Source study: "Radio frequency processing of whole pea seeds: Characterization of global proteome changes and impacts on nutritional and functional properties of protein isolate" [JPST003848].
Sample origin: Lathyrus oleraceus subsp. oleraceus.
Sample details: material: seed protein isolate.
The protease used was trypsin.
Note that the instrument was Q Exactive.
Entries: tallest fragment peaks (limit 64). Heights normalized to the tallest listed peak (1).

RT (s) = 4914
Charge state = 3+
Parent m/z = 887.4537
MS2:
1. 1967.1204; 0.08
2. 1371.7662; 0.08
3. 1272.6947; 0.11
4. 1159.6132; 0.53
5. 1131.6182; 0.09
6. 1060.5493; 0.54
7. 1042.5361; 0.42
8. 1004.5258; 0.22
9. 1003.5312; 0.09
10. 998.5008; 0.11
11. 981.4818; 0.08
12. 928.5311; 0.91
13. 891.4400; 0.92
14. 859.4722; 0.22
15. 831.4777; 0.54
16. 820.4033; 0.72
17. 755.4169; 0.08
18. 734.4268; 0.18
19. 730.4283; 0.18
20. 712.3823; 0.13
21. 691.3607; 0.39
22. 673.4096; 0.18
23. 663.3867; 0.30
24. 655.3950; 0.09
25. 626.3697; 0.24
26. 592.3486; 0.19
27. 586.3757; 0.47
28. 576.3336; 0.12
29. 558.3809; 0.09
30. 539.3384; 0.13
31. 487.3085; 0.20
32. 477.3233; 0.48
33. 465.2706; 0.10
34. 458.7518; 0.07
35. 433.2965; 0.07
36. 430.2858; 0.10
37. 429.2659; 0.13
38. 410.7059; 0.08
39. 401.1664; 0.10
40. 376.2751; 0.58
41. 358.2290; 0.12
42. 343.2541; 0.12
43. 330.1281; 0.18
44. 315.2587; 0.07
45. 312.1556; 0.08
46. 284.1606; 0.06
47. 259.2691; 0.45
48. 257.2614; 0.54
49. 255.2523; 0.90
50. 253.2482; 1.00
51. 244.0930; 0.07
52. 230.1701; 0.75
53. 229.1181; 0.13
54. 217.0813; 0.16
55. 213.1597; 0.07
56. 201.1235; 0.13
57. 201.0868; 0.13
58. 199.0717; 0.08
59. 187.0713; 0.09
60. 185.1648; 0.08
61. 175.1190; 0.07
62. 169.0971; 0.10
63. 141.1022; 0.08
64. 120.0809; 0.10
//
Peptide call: [TMT6plex]-QAFDEAISELDTLNEESYK[TMT6plex], 0.99
Modifications: a TMT 6/10/11-plex tag on the N-terminus and a TMT 6/10/11-plex tag on K19
Formula: C111[13C]8H184N24[15N]2O42
Error: +4.6 ppm
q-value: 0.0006
Protein match: 14-3-3 domain-containing protein (KIW84_057614, A0A9D4X6D3)
Organism: Pisum sativum
Fragment matches: b6+ 891.44 | cleaved tag 230.17 | b5+ 820.40 | y1+ 376.28 | b4+ 691.36 | y3+ 626.37 | b7+ 1004.53 | b2+ 429.27 | y2+ 539.34 | b1+ 358.23 | b3+ 576.33 | y6+ 998.50 | imm. F 120.08 | y4+ 755.42